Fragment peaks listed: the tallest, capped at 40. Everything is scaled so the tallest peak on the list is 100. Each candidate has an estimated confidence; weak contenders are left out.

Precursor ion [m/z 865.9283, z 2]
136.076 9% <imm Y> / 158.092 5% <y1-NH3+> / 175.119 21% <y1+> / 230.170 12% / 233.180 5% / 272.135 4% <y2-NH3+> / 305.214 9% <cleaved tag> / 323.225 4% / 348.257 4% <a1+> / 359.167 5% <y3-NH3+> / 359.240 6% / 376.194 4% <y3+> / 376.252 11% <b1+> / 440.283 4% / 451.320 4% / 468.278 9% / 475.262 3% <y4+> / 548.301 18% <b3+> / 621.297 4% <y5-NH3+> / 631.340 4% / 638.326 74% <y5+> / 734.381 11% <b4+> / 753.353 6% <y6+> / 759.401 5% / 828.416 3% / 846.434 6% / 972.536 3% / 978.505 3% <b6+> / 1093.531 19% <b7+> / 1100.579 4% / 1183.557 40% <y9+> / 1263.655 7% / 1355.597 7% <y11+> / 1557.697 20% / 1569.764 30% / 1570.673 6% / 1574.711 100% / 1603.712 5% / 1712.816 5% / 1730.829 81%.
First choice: [TMTpro]-AGDWMIDYVSNR (prob. 0.99)
Modified residues: a TMTpro tag on the N-terminus
Chemical formula: C70[13C]7H116N18[15N]2O23S
Monoisotopic mass: 1729.8418 Da
Error: +0.1 ppm
Share of listed intensity explained: 44%
Cleavages seen: 8 of 11
Protein: Glycogen debranching enzyme (AGL, A0A9F2NVA4)
Location: 961-972
Stretches of unproven order: G2-D3, M5-I6, S10-N11

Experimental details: The sample under study is from Python bivittatus. Experimental condition: material: heart ventricle tissue; mixed: pooled feeding timepoints (TMT multiplex). Proteins were digested with trypsin. The mass spectrometer used for acquisition was Q Exactive HF-X. These are deconvoluted peaks, so an ion of higher charge, the precursor included, can appear at its 1+ m/z.